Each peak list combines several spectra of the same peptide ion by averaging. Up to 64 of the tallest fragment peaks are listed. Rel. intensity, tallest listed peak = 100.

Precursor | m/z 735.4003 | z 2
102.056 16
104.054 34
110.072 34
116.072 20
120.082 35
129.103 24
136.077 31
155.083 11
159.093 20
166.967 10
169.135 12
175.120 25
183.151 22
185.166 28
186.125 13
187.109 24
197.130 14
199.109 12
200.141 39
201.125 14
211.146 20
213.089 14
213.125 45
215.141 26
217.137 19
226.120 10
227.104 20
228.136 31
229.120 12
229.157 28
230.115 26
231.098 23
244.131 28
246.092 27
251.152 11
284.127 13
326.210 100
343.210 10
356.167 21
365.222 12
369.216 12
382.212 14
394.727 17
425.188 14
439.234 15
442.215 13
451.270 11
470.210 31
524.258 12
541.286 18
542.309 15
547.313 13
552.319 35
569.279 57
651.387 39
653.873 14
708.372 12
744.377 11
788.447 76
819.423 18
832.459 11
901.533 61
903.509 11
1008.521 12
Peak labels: 104.054 = imm M | 110.072 = imm H | 136.077 = imm Y | 197.130 = a2 | 356.167 = b3 | 394.727 = y6²⁺ | 439.234 = y3 | 442.215 = a4 | 451.270 = y7²⁺ | 470.210 = b4 | 541.286 = a5 | 552.319 = y4 | 569.279 = b5 | 651.387 = y5 | 788.447 = y6 | 819.423 = b7 | 901.533 = y7
Best candidate: Q(pyro)LMNVLHVITRY
Match probability: 0.99
Modifications: cyclisation to pyroglutamate on Q1
Calculated monoisotopic mass: 1468.7861 Da
Taxon: Escherichia coli
Order not fixed by the main ion series: Q1-M3, T10-Y12

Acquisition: Taxonomy: Escherichia coli. Fragmentation was done with HCD.